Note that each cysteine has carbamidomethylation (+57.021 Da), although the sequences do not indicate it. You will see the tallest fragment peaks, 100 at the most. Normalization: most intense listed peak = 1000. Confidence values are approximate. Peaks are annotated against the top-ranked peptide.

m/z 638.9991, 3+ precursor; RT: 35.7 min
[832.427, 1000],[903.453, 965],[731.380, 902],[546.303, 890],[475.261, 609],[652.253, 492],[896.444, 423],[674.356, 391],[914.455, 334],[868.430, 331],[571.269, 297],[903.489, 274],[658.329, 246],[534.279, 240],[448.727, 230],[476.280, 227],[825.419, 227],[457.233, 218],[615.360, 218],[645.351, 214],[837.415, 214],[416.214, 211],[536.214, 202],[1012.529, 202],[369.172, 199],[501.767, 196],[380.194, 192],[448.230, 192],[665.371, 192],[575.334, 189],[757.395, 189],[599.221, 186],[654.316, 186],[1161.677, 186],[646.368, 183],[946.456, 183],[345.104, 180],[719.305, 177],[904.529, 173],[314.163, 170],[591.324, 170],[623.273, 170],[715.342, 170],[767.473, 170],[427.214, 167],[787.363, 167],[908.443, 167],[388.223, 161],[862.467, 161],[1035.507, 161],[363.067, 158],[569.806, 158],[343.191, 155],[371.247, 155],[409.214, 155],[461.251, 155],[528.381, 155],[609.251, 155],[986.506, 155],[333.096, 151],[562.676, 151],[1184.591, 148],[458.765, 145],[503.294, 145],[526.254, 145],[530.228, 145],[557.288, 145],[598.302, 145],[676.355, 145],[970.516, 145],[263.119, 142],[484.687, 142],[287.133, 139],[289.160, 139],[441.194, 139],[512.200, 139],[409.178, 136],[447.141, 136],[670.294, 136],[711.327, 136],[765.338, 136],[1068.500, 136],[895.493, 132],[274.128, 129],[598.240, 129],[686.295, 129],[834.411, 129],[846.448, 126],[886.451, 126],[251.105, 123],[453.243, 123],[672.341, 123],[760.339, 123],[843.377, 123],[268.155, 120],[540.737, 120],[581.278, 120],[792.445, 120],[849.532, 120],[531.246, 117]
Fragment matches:
m/z 289.160: y(2)
m/z 388.223: y(3)
m/z 475.261: y(4)
m/z 546.303: y(5)
m/z 674.356: y(6)
m/z 731.380: y(7)
m/z 832.427: y(8)
m/z 903.453: y(9)
m/z 501.767: y(10)^2
m/z 571.269: b(5)
m/z 1012.529: b(10)
m/z 896.444: b(9)-17
m/z 287.133: int(TGQ)
m/z 345.104: int(DND)
Top hit: LIDNDLASAVATGQASVNR (0.99)
Modified residues: none; Formula: C79H135N25O30; Theoretical neutral mass: 1913.9807 Da; Error: -2.7 ppm; Bonds covered: 10 of 18; Protein's organism: Caulobacter vibrioides; Neutral mass: 1913.975 Da

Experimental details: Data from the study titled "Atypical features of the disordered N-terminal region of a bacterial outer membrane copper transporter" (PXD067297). The sample derives from Caulobacter vibrioides NA1000. The sample: strain: NA1000; medium: PYE. Proteins were subjected to digestion with trypsin. The instrument in this experiment was timsTOF Pro.